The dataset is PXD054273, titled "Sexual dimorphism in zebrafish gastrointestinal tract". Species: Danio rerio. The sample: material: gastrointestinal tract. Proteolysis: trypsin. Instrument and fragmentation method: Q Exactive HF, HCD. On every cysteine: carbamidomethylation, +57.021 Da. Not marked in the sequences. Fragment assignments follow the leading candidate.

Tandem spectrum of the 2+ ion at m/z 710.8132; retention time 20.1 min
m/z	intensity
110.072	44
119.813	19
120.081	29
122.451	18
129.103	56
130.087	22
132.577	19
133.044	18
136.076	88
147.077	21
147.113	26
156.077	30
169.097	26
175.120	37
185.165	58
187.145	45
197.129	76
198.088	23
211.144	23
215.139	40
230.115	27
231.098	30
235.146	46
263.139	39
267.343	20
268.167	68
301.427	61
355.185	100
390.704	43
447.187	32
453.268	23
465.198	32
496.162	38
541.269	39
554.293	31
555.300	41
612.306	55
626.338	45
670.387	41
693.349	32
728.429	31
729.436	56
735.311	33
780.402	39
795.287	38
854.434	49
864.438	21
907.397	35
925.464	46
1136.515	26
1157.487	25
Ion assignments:
175.120: y1 +R
626.338: y5
854.434: y8 +GGN
925.464: y9 +A
496.162: b4
795.287: b8
110.072: immonium H
133.044: immonium C(cam)
Sequence: (pyro)-QCSHAGGNPPAWR - 90%
Theoretical neutral mass: 1419.6102 Da
Precursor error: +1.1 ppm
Matched intensity: 16%
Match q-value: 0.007
Protein: Mucin-5B (muc2.1, A0AC58IXE6)
Protein positions: 277-289
Measured neutral mass: 1419.612 Da
Order taken from the database: Q1-H4, G6-N8, P9-W12